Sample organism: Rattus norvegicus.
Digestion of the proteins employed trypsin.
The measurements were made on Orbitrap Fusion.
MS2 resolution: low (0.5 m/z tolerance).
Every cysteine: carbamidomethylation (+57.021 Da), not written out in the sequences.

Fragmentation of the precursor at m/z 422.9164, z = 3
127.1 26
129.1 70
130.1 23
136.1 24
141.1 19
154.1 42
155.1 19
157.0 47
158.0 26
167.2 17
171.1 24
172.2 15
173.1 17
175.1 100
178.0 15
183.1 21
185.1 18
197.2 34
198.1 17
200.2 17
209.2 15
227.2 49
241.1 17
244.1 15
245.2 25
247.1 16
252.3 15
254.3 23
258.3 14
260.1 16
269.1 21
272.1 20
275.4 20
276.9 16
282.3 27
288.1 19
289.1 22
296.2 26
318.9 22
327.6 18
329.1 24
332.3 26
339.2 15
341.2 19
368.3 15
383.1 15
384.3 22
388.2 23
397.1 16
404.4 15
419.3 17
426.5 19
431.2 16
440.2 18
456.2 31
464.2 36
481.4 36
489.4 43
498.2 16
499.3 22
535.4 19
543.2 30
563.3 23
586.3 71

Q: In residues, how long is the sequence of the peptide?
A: A total of 11 residues.

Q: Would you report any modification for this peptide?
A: No, nothing to report.

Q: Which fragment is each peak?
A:
ion	m/z
y1 +R	175.1
y2 +N	289.1
y3 +V	388.2
y4 +T	489.4
y5 +P	586.3
b4	481.4
b6++ +VT	341.2
b2-NH3	296.2
a1	129.1
b2++ or y1-H2O	157.0

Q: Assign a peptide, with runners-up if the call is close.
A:
#1 RRPAVTPTVNR, confident, 99%

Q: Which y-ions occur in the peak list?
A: y1, y2, y3, y4 and y5.

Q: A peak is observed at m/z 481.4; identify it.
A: At m/z 481.4: b4, corresponding to the first 4 residues (RRPA), charge 1+.